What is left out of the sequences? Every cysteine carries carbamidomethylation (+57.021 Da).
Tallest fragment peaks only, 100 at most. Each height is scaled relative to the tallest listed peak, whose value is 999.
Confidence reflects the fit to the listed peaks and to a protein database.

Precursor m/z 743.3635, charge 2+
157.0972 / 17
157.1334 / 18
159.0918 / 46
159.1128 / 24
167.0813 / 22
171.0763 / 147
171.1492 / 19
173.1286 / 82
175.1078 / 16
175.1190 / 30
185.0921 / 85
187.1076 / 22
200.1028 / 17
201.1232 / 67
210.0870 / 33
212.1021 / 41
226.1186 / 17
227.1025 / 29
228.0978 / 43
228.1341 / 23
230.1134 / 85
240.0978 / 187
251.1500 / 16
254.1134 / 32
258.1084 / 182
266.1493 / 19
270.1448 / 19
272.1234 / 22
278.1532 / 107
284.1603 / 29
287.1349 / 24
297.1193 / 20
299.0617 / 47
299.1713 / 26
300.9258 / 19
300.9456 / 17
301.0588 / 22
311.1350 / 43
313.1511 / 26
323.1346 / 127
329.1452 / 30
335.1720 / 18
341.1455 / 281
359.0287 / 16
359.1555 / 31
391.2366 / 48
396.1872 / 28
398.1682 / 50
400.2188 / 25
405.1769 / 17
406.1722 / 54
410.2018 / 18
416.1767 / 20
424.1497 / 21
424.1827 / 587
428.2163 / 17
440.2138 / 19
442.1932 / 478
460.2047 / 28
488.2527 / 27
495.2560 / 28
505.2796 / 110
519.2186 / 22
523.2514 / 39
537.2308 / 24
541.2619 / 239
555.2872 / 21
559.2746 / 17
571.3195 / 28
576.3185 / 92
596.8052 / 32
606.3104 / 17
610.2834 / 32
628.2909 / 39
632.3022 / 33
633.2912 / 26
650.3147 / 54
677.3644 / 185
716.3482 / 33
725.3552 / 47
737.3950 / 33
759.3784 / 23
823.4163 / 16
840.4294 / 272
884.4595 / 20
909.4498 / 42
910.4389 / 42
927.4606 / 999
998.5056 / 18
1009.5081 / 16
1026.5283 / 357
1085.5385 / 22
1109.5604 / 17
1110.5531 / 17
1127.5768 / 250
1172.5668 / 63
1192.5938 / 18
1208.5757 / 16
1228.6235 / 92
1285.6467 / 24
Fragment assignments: 927.46 y(8); 442.19 b(5)-18; 1026.53 y(9); 341.15 b(4)-18; 840.43 y(7); 1127.58 y(10); 541.26 b(6)-18; 240.10 b(3)-18; 677.36 y(6); 258.11 b(3); 171.08 b(2); 505.28 y(4); 278.15 y(2); 1228.62 y(11); 576.32 y(5); 230.11 a(3); 173.13 int. TV-28; 201.12 int. TV; 391.24 y(3); 910.44 y(8)-17; 909.45 y(8)-18; 628.29 b(7)-18; 359.16 b(4); 460.20 b(5); 488.25 y(4)-17; 299.17 int. ANL; 400.22 int. TANL; 287.13 int. TAN; 159.11 int. VS-28; 228.13 int. NL; 187.11 int. VS; 555.29 y(10)-18^2+; 559.27 b(6); 1110.55 y(10)-17; 1109.56 y(10)-18; 1208.58 b(12); 1009.51 y(9)-17
Top hit: (+42.01)-AGSTTVSYTANLMK
Certainty: 0.99
Precursor mass error: -3.8 ppm | Share of listed intensity explained: 66% | Backbone bonds with an ion: 11 of 13 | Order not shown by the fragments: A1-G2, M13-K14

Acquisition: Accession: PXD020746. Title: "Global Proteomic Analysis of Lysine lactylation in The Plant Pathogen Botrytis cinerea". Recorded for this sample: organism: Botrytis cinerea; strain: B05.10; material: mycelium; genotype: wild type; medium: YEPD; extract: anti-lactyllysine enriched tryptic peptides. Proteins were proteolysed with trypsin. The peptide ions were fragmented by HCD; the mass spectrometer was Q Exactive HF.